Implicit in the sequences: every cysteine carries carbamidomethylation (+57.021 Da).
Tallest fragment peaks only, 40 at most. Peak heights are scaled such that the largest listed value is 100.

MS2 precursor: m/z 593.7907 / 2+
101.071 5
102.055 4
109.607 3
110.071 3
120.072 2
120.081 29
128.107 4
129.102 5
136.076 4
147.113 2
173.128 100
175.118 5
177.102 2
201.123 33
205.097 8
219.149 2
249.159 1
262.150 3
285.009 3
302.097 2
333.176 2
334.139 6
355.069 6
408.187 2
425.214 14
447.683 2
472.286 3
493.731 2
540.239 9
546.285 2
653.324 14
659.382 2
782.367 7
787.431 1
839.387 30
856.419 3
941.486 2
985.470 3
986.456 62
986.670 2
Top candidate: TVFGEIDYSR 99%
Modifications: none
Elemental formula: C53H79N13O18
Fragment annotation:
101.071 5 none
102.055 4 immonium E
109.607 3 none
110.071 3 none
120.072 2 none
120.081 29 immonium F
128.107 4 none
129.102 5 none
136.076 4 immonium Y
147.113 2 none
173.128 100 a2
175.118 5 y1
177.102 2 internal FG-28
201.123 33 b2
205.097 8 internal FG
219.149 2 none
249.159 1 none
262.150 3 y2
285.009 3 none
302.097 2 none
333.176 2 none
334.139 6 internal FGE
355.069 6 none
408.187 2 y3-17
425.214 14 y3
447.683 2 none
472.286 3 none
493.731 2 y8^2
540.239 9 y4
546.285 2 none
653.324 14 y5
659.382 2 none
782.367 7 y6
787.431 1 none
839.387 30 y7
856.419 3 none
941.486 2 none
985.470 3 none
986.456 62 y8
986.670 2 none

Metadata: The sample material stems from Marchantia polymorpha. Experimental condition: run type: fraction series; material: thallus with rhizoids; pooled conditions: Tak-1, Tak-2, Mpfer-1, Mpmri-1; extract: strong cation exchange fractionation; fraction: SCX fraction 7. Proteins were proteolysed with trypsin. Recorded with HCD fragmentation (instrument: Q Exactive Plus).